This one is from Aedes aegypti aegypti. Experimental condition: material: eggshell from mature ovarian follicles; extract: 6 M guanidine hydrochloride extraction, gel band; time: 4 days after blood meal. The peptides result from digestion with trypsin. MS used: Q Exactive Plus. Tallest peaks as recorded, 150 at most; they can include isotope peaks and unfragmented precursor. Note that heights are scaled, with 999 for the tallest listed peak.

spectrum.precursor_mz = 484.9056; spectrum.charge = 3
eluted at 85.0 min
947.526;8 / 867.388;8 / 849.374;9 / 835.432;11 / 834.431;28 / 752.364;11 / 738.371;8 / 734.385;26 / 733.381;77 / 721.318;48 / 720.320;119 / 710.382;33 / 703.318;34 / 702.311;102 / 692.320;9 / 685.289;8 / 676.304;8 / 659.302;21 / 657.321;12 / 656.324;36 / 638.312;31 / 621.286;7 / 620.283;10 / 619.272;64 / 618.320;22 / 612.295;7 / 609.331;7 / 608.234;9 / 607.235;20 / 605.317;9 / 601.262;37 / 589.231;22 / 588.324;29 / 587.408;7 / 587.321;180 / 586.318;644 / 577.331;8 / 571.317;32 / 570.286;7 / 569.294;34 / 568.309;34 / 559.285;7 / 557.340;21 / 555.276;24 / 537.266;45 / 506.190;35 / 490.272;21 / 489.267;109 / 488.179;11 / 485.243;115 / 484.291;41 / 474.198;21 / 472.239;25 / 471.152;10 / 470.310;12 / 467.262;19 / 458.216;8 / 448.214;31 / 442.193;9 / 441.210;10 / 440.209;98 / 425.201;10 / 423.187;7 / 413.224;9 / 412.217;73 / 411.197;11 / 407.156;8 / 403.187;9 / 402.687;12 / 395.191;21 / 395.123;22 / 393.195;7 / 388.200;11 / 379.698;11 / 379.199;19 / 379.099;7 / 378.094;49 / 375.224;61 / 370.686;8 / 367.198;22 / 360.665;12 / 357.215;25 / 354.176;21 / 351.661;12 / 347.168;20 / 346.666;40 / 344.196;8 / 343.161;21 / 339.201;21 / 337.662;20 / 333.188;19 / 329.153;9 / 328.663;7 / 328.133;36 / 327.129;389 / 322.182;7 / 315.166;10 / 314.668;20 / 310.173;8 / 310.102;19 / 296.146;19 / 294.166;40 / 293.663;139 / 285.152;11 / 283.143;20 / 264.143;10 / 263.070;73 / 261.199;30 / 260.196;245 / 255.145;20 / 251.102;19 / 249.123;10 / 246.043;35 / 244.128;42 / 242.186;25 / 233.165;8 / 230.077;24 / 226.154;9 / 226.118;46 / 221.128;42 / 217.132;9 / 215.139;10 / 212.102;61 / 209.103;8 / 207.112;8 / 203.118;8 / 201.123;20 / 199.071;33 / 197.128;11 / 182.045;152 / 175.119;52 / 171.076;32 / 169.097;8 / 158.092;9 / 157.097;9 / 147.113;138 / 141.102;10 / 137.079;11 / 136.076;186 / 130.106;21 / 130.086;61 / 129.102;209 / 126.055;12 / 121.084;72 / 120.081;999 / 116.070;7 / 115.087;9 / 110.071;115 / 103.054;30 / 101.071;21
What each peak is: 147.113 y1 +K, 260.196 y2 +L, 375.224 y3 +D, 489.267 y4 +N, 586.318 y5 +P, 293.663 y5^2, 733.381 y6 +F, 367.198 y6^2, 834.431 y7 +T, 947.526 y8 +L, 263.070 b2 +DM[Oxidation], 378.094 b3 +D, 506.190 b4 +K, 619.272 b5 +L, 720.320 b6 +T, 360.665 b6^2, 867.388 b7 +F, 129.102 y1-H2O, 130.086 y1-NH3, 242.186 y2-H2O, 357.215 y3-H2O, 472.239 y4-NH3, 568.309 y5-H2O, 569.294 y5-NH3, 285.152 y5-NH3^2, 199.071 b2-CH4SO, 442.193 b4-CH4SO, 488.179 b4-H2O, 555.276 b5-CH4SO, 601.262 b5-H2O, 656.324 b6-CH4SO, 702.311 b6-H2O, 351.661 b6-H2O^2, 849.374 b7-H2O, 197.128 internal LT-H2O, 212.102 internal PN, 215.139 internal LT, 221.128 internal TF-CO, 230.077 internal ND, 244.128 internal DK, 249.123 internal TF, 327.129 internal PND, 343.161 internal NDL, 474.198 internal FPND, 120.081 Imm-F, 121.084 Imm-F M+1, 130.106 y1-H2O M+1, 261.199 y2 M+1, 294.166 y5^2 M+1, 328.133 internal PND M+1, 379.099 b3 M+1, 490.272 y4 M+1, 587.321 y5 M+1, 588.324 y5 M+2, 703.318 b6-H2O M+1, 721.318 b6 M+1, 734.385 y6 M+1, 835.432 y7 M+1
What it could be:
  DM[Oxidation]DKLTFPNDLK | 99%
Mods: oxidation on M2; Chemical formula: C63H101N15O22S; Calculated monoisotopic mass: 1451.6966 Da; Precursor mass error: -1.1 ppm; Share of listed intensity explained: 69%; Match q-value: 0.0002; Precursor neutral mass: 1451.695 Da; Residues the ladder does not order: D1-M2